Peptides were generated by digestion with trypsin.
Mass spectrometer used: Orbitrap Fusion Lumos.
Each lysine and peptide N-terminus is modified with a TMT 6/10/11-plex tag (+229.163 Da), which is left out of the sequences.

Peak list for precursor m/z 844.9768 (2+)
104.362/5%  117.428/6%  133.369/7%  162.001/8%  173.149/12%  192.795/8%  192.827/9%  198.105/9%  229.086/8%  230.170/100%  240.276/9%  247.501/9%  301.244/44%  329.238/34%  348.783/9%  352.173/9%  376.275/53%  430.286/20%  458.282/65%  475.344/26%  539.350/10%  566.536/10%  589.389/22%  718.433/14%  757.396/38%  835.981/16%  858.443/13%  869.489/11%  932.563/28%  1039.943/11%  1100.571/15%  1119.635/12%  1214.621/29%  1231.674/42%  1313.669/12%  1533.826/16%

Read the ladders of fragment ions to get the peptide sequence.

For precursor m/z 844.9768 and charge 2+: neutral mass 1687.939 Da.

y series read C-terminus first; origin at water plus a proton (19.018):
y1 376.275: +357.257 = K(+229.16)
y2 475.344: +99.069 = V
y3 589.389: +114.045 = N
y4 718.433: +129.044 = E
y6 932.563: +214.130 = a mass that would fit L/I + T
y 1231.674: +299.111 = a gap, not read here
Beyond the last y ion, up to the whole peptide (MH+): 457.27 = a mass that would fit D + L/I, or E + V, or M + P, after taking off the terminal +229.16

b series read N-terminus first; origin at a proton (1.007):
b1 329.238: +328.231 = V with the terminal +229.16
b2 458.282: +129.044 = E
b 757.396: +299.114 = a gap, not read here
b 858.443: +101.047 = T
b 1100.571: +242.128 = a mass that would fit E + L/I
b 1214.621: +114.050 = N
b 1313.669: +99.048 = V
MH+ - H2O - last b ion: 357.27 = K(+229.16)

The complement of y 718.433 lies 113.08 from b 858.443: L/I

From these steps alone: VE(299.114 Da)TLENVK. Mass does not tell L from I, so L stands for either.

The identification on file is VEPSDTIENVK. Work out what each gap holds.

299.114 = PSD (calculated 299.112)
Peptide mass: 1687.940 Da (calculated).

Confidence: 99%
Matched peaks:
whole tag	230.170
a1+	301.244
b1+	329.238
y1+	376.275
a2+	430.286
b2+	458.282
y2+	475.344
y3+	589.389
y4+	718.433
b5+	757.396
parent-H2O++	835.981
b6+	858.443
y6+	932.563
b8+	1100.571
b9+	1214.621
y9+	1231.674
b10+	1313.669